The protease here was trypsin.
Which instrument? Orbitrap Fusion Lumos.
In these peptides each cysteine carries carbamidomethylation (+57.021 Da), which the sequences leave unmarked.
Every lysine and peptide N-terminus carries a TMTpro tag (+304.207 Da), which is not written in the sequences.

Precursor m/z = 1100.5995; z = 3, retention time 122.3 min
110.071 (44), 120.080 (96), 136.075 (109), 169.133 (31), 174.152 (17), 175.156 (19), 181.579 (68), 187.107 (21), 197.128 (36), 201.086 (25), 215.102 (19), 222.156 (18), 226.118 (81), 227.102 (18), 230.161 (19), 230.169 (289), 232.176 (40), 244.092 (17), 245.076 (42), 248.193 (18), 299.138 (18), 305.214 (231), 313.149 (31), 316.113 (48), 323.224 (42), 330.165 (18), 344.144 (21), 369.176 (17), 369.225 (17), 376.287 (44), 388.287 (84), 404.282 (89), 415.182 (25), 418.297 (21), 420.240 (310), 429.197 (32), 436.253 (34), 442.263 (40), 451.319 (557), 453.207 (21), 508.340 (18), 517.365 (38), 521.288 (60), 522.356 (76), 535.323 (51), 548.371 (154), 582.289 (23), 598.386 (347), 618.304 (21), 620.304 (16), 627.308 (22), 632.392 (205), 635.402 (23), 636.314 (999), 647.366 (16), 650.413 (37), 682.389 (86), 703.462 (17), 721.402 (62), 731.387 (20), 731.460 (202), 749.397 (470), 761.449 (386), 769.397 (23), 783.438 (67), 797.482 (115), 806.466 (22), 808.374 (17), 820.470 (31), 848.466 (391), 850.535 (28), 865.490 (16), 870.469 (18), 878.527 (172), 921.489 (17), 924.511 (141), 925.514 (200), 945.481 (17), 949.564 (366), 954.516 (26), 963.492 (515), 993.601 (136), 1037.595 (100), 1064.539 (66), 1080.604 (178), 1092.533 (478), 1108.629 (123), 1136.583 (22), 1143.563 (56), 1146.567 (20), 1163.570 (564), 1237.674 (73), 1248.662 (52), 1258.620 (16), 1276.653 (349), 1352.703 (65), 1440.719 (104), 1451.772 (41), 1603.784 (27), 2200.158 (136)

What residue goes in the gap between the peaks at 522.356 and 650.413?
The residue mass of glutamine (Q) is 128.059, which matches the gap of 128.057.

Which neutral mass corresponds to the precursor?
(m/z − 1.00728) × 3 = 3298.777 Da.

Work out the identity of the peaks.
120.080	imm(F)
305.214	intact tag
313.149	int. PQS
376.287	a1
404.282	b1
415.182	int. EAVD
451.319	y1
517.365	b2
522.356	y2
632.392	b3
650.413	y3
703.462	a4
731.460	b4
797.482	y4
850.535	a5
878.527	b5
949.564	b6
954.516	y16^2
993.601	y6
1080.604	b7
1108.629	y7
1276.653	y22-NH3^2

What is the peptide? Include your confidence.
VIDVFAMPQSGTGVSVEAVDPVFQAK (99%)